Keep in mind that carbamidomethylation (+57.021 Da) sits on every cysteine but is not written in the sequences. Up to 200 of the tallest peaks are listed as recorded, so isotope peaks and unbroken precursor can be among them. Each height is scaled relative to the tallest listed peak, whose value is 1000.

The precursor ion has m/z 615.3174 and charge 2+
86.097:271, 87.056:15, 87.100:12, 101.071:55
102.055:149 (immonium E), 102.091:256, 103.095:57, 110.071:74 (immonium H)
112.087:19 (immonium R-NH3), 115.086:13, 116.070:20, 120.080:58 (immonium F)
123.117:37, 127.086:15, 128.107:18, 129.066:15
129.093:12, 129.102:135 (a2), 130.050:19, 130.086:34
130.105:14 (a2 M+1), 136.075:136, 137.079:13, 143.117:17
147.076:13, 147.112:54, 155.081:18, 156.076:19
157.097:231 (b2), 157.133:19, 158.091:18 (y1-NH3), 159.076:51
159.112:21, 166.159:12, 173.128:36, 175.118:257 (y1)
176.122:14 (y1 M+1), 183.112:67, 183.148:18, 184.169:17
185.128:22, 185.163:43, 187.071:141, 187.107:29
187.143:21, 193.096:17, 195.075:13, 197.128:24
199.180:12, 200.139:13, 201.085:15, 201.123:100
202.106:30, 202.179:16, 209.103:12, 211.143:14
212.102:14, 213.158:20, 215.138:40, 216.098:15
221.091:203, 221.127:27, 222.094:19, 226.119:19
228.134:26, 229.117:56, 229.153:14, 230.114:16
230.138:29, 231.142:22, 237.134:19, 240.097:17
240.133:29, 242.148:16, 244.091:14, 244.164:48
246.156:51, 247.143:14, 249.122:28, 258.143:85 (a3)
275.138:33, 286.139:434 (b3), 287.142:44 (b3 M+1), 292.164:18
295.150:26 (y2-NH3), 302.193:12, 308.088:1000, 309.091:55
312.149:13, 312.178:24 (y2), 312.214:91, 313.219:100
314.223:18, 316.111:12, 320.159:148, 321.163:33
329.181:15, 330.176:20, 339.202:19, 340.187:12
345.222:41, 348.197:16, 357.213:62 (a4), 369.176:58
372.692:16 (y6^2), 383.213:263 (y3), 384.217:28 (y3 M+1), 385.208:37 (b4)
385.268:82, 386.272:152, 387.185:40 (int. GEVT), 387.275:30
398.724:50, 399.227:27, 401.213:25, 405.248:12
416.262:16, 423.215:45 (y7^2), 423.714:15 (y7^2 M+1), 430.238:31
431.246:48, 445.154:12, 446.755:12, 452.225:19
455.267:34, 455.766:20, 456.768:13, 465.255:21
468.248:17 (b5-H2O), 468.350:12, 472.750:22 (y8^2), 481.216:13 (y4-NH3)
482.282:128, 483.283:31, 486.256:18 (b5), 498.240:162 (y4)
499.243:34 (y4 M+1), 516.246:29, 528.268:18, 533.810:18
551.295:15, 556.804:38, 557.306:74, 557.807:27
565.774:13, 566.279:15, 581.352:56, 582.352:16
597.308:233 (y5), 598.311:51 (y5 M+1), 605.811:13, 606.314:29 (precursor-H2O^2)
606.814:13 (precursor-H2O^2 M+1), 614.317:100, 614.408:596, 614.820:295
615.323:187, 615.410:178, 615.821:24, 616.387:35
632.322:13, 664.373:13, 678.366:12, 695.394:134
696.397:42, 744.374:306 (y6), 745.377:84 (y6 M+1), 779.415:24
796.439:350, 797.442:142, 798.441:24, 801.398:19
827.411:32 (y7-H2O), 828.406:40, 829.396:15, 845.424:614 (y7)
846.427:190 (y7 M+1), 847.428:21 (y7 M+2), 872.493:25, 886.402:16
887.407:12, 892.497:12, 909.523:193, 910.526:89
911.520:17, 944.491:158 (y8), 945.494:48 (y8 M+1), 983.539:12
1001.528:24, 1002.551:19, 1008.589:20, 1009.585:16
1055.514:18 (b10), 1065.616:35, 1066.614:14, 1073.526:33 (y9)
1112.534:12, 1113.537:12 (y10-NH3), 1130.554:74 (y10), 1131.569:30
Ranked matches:
- VGEVTFVDAHR, probability 99%
PTMs: none
Elemental formula: C54H84N16O17
Calculated mass: 1228.6200 Da
Mass error: +0.2 ppm
Cleavages seen: 10 of 10
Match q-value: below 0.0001
Protein's organism: Danio rerio
Neutral mass: 1228.620 Da
Stretches of unproven order: none

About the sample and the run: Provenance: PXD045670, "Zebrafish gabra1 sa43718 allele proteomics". Origin (species): Danio rerio. Proteomics of whole brain homogenates from zebrafish larvae carrying the gabra1 sa43718 nonsense allele compared with wildtype siblings. Pools of nine brains per genotype with two biological replicates were analysed to find proteins with abnormal expression after loss of gabra1 function. Sample details: material: whole brain homogenate. Enzyme: trypsin. The mass spectrometer was Q Exactive.